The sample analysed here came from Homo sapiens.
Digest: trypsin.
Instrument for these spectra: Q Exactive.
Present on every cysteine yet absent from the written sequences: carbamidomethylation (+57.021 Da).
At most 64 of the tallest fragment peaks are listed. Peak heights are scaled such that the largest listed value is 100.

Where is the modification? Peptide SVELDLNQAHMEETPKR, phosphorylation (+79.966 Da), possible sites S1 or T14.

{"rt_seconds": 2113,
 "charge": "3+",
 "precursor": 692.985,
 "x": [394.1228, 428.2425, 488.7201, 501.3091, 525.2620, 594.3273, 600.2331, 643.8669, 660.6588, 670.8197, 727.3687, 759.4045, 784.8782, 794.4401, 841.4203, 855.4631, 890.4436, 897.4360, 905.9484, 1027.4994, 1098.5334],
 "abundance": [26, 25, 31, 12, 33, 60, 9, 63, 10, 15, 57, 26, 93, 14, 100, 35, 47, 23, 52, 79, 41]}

The modification is located at S1, i.e. S[Phospho]VELDLNQAHMEETPKR. The fragment evidence, y13++ at 784.8782, y14++ at 841.4203 and y8 at 1027.4994, agrees with S1 but not with T14.

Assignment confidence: secure, 99%
Fragment ions:
| m/z | ion |
|---|---|
| 501.3091 | y4 |
| 670.8197 | y11++ |
| 727.3687 | y12++ |
| 759.4045 | y6 |
| 784.8782 | y13++ |
| 841.4203 | y14++ |
| 890.4436 | y7 |
| 897.4360 | y15-NH3++ |
| 905.9484 | y15++ |
| 1027.4994 | y8 |
| 1098.5334 | y9 |